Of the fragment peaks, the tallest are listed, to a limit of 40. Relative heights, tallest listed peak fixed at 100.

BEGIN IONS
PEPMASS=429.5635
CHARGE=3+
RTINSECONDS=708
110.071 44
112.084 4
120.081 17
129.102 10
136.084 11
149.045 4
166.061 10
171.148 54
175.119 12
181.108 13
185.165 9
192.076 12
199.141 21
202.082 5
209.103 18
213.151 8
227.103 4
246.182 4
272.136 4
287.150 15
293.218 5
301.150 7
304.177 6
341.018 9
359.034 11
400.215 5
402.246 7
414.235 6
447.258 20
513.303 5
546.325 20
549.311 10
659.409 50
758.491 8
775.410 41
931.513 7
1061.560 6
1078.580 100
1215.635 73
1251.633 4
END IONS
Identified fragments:
1078.580: y8
1215.635: y9
110.071: imm H
775.410: y6
209.103: b2
120.081: imm F
181.108: a2
175.119: y1
549.311: y4
931.513: y7
402.246: y3
304.177: internal-FR
1061.560: y8-NH3
272.136: y2-NH3
227.103: internal-PE
Top hit: AHFRPEFLNR
ID confidence: confident
Formula: C59H87N19O14; Cleavages seen: 7 of 9; Observed mass: 1285.669 Da

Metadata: Enzymatic digestion was performed using trypsin.